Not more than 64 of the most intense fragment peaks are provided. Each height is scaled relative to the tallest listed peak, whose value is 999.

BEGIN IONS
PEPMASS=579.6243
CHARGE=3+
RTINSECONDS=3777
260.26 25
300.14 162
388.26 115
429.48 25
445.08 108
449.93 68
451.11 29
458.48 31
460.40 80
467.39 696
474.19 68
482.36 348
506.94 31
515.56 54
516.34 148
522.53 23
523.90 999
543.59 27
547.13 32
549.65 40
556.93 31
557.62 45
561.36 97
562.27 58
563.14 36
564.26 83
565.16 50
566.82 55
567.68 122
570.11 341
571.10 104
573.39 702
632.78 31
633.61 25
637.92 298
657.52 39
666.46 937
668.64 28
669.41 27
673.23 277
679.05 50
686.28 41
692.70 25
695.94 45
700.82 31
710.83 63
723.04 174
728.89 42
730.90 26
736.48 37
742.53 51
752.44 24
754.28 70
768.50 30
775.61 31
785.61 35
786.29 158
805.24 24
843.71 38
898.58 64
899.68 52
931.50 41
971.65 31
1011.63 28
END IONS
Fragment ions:
388.26 b3-18
460.40 y3
467.39 y7^2
482.36 y12^3
523.90 y8^2
564.26 a5 or y9-18^2
573.39 y9^2
637.92 y10^2
666.46 y11^2
673.23 b6-18
723.04 y12^2
786.29 b7-18
Leading candidate: EYLGEVLPNFDRER
Estimated probability: 0.99
PTMs: none
Chemical formula: C77H117N21O25
Mass error: -1.1 ppm
Bonds covered: 7 of 13

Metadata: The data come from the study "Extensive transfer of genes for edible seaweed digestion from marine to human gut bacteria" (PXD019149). Biological source: Bacteroides thetaiotaomicron. The sample: strain: 3731. Digestion protease: trypsin. Note that the data were acquired on LTQ Orbitrap Classic with CID fragmentation. Fragment tolerance: 0.5 m/z.